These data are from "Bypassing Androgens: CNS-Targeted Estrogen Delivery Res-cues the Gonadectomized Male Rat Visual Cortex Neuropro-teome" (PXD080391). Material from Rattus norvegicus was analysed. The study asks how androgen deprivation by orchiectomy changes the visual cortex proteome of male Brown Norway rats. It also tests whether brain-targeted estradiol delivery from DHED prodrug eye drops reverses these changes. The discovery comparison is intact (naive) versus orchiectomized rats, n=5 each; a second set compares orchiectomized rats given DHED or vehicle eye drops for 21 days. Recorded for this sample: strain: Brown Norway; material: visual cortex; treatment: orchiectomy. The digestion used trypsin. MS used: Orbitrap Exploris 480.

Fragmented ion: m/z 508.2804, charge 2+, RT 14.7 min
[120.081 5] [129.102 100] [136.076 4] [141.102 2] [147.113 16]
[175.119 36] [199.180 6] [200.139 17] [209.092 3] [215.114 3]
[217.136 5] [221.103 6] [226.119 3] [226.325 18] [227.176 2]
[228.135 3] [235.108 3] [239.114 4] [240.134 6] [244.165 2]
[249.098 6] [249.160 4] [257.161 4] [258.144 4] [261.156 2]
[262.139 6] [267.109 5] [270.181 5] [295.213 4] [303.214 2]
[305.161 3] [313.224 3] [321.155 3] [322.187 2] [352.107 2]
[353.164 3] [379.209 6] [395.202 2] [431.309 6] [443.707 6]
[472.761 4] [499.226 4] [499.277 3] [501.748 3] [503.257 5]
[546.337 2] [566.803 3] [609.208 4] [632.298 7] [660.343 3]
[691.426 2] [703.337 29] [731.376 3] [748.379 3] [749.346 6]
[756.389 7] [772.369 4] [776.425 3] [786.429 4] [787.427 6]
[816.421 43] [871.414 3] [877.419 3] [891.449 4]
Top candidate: AKLAEQAER (99%)
Modified residues: none; Elemental formula: C42H74N14O15; Calculated monoisotopic mass: 1014.5458 Da; Precursor mass error: +0.4 ppm; Cleavages seen: 6 of 8; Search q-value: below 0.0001; Neutral mass: 1014.546 Da; Order not shown by the fragments: Q6-E8
Ions assigned:
175.119 y1
503.257 y4
632.298 y5
703.337 y6
816.421 y7
472.761 y8++
200.139 b2
313.224 b3
295.213 b3-H2O
499.277 precursor-H2O++